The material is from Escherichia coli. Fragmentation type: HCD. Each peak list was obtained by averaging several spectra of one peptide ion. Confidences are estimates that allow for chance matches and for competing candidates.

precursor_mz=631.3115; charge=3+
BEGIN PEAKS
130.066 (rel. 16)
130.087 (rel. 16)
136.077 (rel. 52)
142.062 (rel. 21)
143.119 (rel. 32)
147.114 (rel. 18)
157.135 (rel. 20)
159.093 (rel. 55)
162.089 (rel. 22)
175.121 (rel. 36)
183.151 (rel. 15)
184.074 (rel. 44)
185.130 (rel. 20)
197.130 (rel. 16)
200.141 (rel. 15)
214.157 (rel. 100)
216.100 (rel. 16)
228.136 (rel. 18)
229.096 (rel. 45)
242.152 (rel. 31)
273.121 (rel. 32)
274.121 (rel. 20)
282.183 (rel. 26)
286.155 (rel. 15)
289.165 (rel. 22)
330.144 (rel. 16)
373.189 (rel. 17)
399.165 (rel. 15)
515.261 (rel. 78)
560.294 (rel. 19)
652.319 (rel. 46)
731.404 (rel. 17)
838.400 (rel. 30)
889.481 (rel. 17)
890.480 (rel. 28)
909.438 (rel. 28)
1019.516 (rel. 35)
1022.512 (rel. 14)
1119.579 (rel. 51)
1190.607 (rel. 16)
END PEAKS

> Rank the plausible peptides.
(+57.02)-GNTSWVAPLAWHPENR
Probability correct: 0.99

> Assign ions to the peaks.
157.135 → internal-LA-28
159.093 → Imm-W
175.121 → y1
185.130 → internal-LA
216.100 → internal-NT
229.096 → b2
274.121 → internal-SW
282.183 → internal-APL
286.155 → internal-WV
289.165 → y2
330.144 → b3
373.189 → internal-SWV
399.165 → b4-18
515.261 → y4
560.294 → y9^2+
652.319 → y5
838.400 → y6
909.438 → y7
1022.512 → y8
1119.579 → y9
1190.607 → y10

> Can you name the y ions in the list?
y1, y2, y4, y5, y6, y7, y8, y9 and y10.

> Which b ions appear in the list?
b2 and b3.